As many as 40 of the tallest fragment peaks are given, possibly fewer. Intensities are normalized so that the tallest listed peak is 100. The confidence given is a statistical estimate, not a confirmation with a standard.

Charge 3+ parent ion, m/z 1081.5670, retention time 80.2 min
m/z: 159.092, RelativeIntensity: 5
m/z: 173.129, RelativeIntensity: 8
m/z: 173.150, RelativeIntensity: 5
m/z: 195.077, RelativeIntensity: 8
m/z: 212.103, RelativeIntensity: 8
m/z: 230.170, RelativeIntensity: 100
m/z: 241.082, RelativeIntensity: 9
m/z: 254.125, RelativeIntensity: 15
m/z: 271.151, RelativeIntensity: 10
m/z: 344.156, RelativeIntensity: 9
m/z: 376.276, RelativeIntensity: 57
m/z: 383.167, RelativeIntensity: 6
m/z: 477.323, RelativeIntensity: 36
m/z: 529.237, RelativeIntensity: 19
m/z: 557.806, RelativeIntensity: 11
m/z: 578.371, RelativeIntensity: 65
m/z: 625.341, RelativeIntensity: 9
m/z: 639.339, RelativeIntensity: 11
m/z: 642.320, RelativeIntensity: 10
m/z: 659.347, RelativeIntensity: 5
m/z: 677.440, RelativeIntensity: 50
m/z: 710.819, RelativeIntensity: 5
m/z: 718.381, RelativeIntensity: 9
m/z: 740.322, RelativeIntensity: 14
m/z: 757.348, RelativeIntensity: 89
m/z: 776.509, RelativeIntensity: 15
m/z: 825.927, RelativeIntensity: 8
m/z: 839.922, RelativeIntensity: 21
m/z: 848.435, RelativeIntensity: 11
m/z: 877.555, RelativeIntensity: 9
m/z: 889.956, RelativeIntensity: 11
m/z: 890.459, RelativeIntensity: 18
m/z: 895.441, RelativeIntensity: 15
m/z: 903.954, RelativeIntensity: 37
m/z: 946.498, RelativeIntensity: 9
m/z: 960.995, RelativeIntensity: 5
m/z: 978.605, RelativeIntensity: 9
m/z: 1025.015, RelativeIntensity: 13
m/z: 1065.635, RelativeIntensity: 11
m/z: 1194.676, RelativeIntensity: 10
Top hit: NREELDK(tmt)YWSQQIEESTTVVTTK(tmt) (prob. 0.99)
Modifications: a TMT 6/10/11-plex tag on K7 and a TMT 6/10/11-plex tag on K23
Molecular formula: C136[13C]8H230N34[15N]2O48
Error: -2.5 ppm
Bond coverage: 17 of 22
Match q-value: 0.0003
From protein: Keratin, type I cytoskeletal 18 (Krt18, P05784)
Location: 256-278
Organism: Mus musculus
Observed mass: 3241.679 Da
Order not fixed by the main ion series: N1-R2, W9-Q11, I13-E14
Ions assigned: 230.170 [whole tag]; 757.348 [b6]; 578.371 [y3]; 376.276 [y1]; 677.440 [y4]; 903.954 [b12++]; 477.323 [y2]; 839.922 [b11++]; 529.237 [b4]; 254.125 [b2-NH3]; 895.441 [b12-NH3++]; 776.509 [y5]; 740.322 [b6-NH3]; 1025.015 [b14++]; 557.806 [b7++]; 639.339 [b8++]; 1065.635 [y8]; 1194.676 [y9]; 271.151 [b2]; 642.320 [b5]; 344.156 [int. SQQ]; 978.605 [y7]; 877.555 [y6]; 383.167 [b3-NH3]; 159.092 [imm W]

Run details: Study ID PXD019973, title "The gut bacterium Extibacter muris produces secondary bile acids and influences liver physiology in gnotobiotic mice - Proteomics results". Species sampled: Mus musculus. Liver lysed in urea/CHAPS buffer, desalted, TMT-10-plex labelled; nano-UPLC (C18, 150 min gradient) on Q Exactive HF; search against mouse UniProt in ProteomeDiscoverer 2.2. Experimental condition: material: liver. The proteins underwent trypsin digestion. MS instrument: Q Exactive HF.